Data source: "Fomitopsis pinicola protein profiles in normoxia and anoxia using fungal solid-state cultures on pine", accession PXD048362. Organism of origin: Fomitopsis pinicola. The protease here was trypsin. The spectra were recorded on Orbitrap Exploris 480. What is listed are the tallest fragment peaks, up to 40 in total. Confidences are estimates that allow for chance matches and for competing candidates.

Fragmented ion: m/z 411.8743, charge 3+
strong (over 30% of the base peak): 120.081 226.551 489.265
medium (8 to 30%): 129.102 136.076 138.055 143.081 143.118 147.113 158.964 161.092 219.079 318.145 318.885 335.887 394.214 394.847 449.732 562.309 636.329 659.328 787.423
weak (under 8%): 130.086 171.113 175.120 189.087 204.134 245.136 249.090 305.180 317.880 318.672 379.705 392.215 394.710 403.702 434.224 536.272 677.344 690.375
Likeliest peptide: VAM[Oxidation]EPGAVC[Carbamidomethyl]RK
Match probability: 99%
Modifications: oxidation on M3 and carbamidomethylation on C9
Chemical formula: C50H88N16O16S2
Error: +0.4 ppm
Matched intensity: 24%
Cleavages seen: 6 of 10
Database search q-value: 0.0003
Observed mass: 1232.601 Da
What each peak is:
129.102  y1-18
130.086  y1-17
143.118  a2
147.113  y1
171.113  b2
318.145  b3
394.214  y7(2+)
449.732  y8-18(2+)
562.309  y4
690.375  y6
787.423  y7